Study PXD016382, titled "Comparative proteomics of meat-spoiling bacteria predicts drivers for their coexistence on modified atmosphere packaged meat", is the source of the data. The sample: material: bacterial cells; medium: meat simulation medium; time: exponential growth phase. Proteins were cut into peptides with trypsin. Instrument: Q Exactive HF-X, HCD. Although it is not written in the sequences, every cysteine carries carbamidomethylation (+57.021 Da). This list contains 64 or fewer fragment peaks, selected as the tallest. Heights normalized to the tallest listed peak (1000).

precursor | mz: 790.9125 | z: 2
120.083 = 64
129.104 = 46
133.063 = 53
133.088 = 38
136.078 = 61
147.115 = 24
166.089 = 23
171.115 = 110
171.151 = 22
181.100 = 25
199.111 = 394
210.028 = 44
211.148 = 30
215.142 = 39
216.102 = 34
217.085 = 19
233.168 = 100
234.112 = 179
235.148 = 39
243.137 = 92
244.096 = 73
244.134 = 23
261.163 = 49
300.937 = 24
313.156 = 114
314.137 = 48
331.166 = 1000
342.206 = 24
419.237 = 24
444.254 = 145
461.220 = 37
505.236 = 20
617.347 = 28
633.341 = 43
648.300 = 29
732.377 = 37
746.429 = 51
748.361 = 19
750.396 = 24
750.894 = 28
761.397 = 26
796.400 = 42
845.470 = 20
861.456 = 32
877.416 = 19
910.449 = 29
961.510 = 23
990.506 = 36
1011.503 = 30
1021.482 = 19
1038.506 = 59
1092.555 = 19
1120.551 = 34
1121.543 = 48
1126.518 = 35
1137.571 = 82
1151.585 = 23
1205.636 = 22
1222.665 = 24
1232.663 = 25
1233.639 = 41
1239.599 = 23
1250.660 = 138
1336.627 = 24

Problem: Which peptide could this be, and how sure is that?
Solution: FIEDKYNGAVLPTN
Confidence: 0.99

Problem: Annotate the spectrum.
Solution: immonium F at 120.083, y1 at 133.063, immonium Y at 136.078, int(AV) at 171.115, int(PT-H2O) at 181.100, int(PT) at 199.111, int(LP) at 211.148, int(IE-CO) at 215.142, y2-H2O at 216.102, y2-NH3 at 217.085, a2 at 233.168, y2 at 234.112, int(IE) at 243.137, int(DK) at 244.134, b2 at 261.163, y3-H2O at 313.156, y3-NH3 at 314.137, y3 at 331.166, y4 at 444.254, b4 at 505.236, b6 at 796.400, b7 at 910.449, b9-NH3 at 1021.482, b9 at 1038.506, b10-NH3 at 1120.551, b10 at 1137.571, a11 at 1222.665, b11-NH3 at 1233.639, b11 at 1250.660

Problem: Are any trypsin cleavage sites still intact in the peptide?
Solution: 1: after K5.